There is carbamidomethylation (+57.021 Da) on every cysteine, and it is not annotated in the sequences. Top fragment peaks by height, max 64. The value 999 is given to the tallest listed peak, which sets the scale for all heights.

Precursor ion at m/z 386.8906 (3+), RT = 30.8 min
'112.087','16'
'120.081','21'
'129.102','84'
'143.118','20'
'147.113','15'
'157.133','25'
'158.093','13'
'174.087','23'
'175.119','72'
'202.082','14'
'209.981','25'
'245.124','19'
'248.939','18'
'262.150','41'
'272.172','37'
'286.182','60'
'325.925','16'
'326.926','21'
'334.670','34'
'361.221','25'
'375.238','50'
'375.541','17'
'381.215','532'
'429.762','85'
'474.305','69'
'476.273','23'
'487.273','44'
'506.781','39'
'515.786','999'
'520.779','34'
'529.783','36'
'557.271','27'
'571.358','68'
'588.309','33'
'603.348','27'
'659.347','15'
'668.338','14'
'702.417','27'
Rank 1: KGDRVEVLSR [very strong, 99%]
Modified residues: none | Molecular formula: C48H87N17O16 | Monoisotopic mass: 1157.6517 Da | Precursor mass error: -1.5 ppm | Intensity explained: 76% | Protein's organism: Homo sapiens
Interpreted peaks:
immonium R-17 112.087
y1-17 158.093
y1 175.119
y2-17 245.124
y2 262.150
b6-17(2+) 334.670
y3 375.238
precursor-17(3+) 381.215
y7(2+) 429.762
y4 474.305
y8(2+) 487.273
y9-18(2+) 506.781
y9(2+) 515.786
y5 603.348
b6-17 668.338
y6 702.417

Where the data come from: Sample species: Homo sapiens. Sample details: material: cultured breast cancer cells. Proteins were cut into peptides with trypsin. Fragmentation technique: HCD.